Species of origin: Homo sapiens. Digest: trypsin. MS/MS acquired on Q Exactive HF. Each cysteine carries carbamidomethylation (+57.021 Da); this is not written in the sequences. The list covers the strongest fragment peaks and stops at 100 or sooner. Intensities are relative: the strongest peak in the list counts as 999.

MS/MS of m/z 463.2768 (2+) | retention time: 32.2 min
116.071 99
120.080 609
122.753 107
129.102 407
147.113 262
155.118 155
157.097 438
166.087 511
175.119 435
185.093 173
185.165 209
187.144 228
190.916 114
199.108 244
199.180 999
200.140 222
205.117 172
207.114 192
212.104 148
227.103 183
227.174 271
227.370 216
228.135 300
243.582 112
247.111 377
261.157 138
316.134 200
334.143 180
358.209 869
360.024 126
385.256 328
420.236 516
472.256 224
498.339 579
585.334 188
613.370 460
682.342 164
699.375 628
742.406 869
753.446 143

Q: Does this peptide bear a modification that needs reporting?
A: Modifications to report: none.

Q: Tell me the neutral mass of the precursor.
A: 924.539 Da; that is (m/z − 1.00728) times 2.

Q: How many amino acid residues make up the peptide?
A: It has 8 residues.

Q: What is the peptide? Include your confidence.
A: LLNINPNK
Probability correct: 0.99

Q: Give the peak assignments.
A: 129.10 is y1-H2O, 147.11 is y1, 199.18 is a2, 227.17 is b2, 261.16 is y2, 358.21 is y3, 472.26 is y4, 585.33 is y5, 682.34 is y6-NH3, 699.38 is y6
Probable co-eluting peptide: SPEDLPLR, charge 2, m/z 463.75; its peaks: 175.12 is y1, 185.09 is b2, 385.26 is y3, 498.34 is y4, 613.37 is y5, 742.41 is y6